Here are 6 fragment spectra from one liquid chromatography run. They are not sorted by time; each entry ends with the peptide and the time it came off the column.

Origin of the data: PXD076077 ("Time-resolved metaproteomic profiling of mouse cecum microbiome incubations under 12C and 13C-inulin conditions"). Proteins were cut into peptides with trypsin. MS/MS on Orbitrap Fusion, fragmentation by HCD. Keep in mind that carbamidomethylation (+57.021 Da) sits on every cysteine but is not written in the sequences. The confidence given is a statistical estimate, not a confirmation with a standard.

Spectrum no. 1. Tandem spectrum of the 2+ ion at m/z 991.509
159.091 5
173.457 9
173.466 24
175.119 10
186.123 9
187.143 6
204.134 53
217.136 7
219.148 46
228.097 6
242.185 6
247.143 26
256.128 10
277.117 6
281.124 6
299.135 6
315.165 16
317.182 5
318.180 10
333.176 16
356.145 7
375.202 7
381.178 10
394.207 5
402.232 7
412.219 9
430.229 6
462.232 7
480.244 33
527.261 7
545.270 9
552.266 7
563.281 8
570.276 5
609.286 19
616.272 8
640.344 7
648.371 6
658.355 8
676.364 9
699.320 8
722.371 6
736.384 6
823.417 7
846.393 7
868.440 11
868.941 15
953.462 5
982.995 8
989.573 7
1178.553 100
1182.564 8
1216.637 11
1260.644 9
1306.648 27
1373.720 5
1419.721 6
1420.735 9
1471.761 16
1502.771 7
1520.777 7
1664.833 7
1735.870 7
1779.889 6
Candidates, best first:
1) FVAGSTLKPEETIEFEGK - secure, 99%
Labelled peaks: 204.134 = y2 | 333.176 = y3 | 480.244 = y4 | 609.286 = y5 | 722.371 = y6 | 823.417 = y7 | 1178.553 = y10 | 1306.648 = y11 | 1419.721 = y12 | 1520.777 = y13 | 1664.833 = y15 | 1735.870 = y16 | 868.440 = y16 2+ | 247.143 = b2 | 318.180 = b3 | 375.202 = b4 | 462.232 = b5 | 563.281 = b6 | 676.364 = b7 | 1260.644 = b12 | 1373.720 = b13 | 1502.771 = b14 | 186.123 = y2-H2O | 315.165 = y3-H2O | 545.270 = b6-H2O | 658.355 = b7-H2O | 219.148 = a2 | 648.371 = a7 | 982.995 = precursor-NH3 2+ | 242.185 = LK internal | 277.117 = EF internal | 356.145 = PEE internal | 570.276 = PEETI internal | 699.320 = PEETIE internal | 868.941 = y16 2+ isotope | 1420.735 = y12 isotope
RT: 44.6 min

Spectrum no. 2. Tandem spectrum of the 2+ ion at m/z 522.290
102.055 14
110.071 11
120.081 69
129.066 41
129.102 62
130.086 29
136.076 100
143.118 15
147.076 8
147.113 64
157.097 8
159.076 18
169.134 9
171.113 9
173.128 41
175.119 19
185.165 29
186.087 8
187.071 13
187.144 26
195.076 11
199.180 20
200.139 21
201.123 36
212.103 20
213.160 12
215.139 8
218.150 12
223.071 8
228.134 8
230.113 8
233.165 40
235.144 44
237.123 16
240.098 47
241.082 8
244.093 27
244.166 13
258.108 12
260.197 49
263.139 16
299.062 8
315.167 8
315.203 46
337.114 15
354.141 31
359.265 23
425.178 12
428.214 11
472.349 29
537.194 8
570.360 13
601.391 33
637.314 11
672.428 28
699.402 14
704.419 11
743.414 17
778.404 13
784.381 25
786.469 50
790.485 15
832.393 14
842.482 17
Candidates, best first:
1) EQNAELVLK - secure, 99%
Labelled peaks: 147.113 = y1 | 260.197 = y2 | 359.265 = y3 | 472.349 = y4 | 601.391 = y5 | 672.428 = y6 | 786.469 = y7 | 258.108 = b2 | 784.381 = b7 | 129.102 = y1-H2O | 130.086 = y1-NH3 | 240.098 = b2-H2O | 241.082 = b2-NH3 | 354.141 = b3-H2O | 425.178 = b4-H2O | 102.055 = a1 | 230.113 = a2 | 428.214 = NAEL internal
Probably co-isolated: DAGVEGVVPAK/2 at m/z 521.28, with 187.071 = b2 | 218.150 = y2 | 244.093 = b3 | 315.203 = y3 | 570.360 = y6 | 699.402 = y7
RT: 20.8 min

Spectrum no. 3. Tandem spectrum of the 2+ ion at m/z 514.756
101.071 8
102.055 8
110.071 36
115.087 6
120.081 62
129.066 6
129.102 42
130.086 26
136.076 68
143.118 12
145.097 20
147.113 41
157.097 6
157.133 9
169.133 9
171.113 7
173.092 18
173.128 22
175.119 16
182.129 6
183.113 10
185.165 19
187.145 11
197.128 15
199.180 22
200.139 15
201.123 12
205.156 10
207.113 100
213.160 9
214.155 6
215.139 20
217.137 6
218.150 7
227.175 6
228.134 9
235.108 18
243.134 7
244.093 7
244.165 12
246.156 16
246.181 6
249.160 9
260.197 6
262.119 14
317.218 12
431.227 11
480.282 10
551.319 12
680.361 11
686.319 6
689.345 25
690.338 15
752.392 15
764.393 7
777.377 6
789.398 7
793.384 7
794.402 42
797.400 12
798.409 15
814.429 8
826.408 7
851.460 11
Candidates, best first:
1) SFNEAYGIK - secure, 99%
Labelled peaks: 147.113 = y1 | 260.197 = y2 | 317.218 = y3 | 480.282 = y4 | 551.319 = y5 | 680.361 = y6 | 794.402 = y7 | 235.108 = b2 | 129.102 = y1-H2O | 130.086 = y1-NH3 | 777.377 = y7-NH3 | 207.113 = a2 | 102.055 = imm. E | 120.081 = imm. F | 136.076 = imm. Y
RT: 24.5 min

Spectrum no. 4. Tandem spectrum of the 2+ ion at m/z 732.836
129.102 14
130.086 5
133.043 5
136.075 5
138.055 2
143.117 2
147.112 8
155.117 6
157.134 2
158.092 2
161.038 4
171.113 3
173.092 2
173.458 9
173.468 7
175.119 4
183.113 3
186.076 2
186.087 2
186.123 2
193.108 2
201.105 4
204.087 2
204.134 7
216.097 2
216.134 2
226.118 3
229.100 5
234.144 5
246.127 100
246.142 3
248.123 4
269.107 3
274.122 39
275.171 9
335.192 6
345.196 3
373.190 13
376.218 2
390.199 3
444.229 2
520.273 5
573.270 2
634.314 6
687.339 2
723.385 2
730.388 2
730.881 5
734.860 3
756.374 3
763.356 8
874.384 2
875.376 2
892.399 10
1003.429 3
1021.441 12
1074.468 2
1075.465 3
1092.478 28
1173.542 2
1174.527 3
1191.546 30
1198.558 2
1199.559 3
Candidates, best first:
1) CIVAEEENGQTSK - secure, 99%
Labelled peaks: 147.112 = y1 | 234.144 = y2 | 335.192 = y3 | 520.273 = y5 | 634.314 = y6 | 763.356 = y7 | 892.399 = y8 | 1021.441 = y9 | 1092.478 = y10 | 1191.546 = y11 | 274.122 = b2 | 373.190 = b3 | 444.229 = b4 | 573.270 = b5 | 129.102 = y1-H2O | 130.086 = y1-NH3 | 216.134 = y2-H2O | 874.384 = y8-H2O | 875.376 = y8-NH3 | 1003.429 = y9-H2O | 1074.468 = y10-H2O | 1173.542 = y11-H2O | 1174.527 = y11-NH3 | 133.043 = a1 | 246.127 = a2 | 345.196 = a3 | 143.117 = VA-CO internal | 158.092 = GQ-CO internal | 171.113 = VA internal | 186.087 = GQ internal
RT: 12.9 min

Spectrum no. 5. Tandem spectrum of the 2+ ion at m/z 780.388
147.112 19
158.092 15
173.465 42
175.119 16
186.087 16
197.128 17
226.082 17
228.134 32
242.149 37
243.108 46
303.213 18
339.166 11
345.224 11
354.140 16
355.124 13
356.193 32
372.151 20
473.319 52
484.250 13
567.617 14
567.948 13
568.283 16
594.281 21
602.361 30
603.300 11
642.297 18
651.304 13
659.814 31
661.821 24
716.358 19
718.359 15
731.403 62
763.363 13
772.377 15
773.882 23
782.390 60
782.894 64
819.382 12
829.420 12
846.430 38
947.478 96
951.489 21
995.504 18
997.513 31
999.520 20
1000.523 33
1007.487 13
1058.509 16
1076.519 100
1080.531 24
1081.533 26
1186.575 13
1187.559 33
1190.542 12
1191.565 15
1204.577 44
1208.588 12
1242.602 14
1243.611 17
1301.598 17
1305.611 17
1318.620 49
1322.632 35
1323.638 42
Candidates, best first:
1) GAINQETDEEGLRK - secure, 99%
Labelled peaks: 147.112 = y1 | 303.213 = y2 | 473.319 = y4 | 602.361 = y5 | 731.403 = y6 | 846.430 = y7 | 947.478 = y8 | 1076.519 = y9 | 1204.577 = y10 | 1318.620 = y11 | 659.814 = y11 2+ | 716.358 = y12 2+ | 242.149 = b3 | 356.193 = b4 | 484.250 = b5 | 1058.509 = y9-H2O | 1186.575 = y10-H2O | 1187.559 = y10-NH3 | 594.281 = y10-NH3 2+ | 1301.598 = y11-NH3 | 651.304 = y11-NH3 2+ | 339.166 = b4-NH3 | 228.134 = IN internal | 243.108 = NQ internal | 354.140 = NQE-H2O internal | 372.151 = NQE internal
RT: 12.9 min

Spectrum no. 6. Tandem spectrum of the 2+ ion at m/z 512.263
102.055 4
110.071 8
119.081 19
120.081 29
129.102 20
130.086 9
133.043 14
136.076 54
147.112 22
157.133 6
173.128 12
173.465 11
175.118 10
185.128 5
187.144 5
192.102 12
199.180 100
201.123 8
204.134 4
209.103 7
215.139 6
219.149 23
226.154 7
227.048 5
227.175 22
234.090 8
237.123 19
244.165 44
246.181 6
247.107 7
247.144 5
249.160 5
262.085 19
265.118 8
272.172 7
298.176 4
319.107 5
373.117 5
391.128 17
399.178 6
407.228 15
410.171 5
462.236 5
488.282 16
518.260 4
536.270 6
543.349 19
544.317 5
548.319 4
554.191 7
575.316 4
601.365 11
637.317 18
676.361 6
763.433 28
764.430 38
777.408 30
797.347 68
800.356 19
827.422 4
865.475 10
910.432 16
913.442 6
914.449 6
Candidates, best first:
1) LLCTEYPK - secure, 99%
Labelled peaks: 147.112 = y1 | 244.165 = y2 | 407.228 = y3 | 536.270 = y4 | 637.317 = y5 | 797.347 = y6 | 399.178 = y6 2+ | 910.432 = y7 | 227.175 = b2 | 129.102 = y1-H2O | 130.086 = y1-NH3 | 226.154 = y2-H2O | 518.260 = y4-H2O | 199.180 = a2 | 234.090 = CT-CO internal | 262.085 = CT internal | 373.117 = CTE-H2O internal | 391.128 = CTE internal | 554.191 = CTEY internal | 102.055 = imm. E | 133.043 = imm. C(cam) | 136.076 = imm. Y
RT: 20.9 min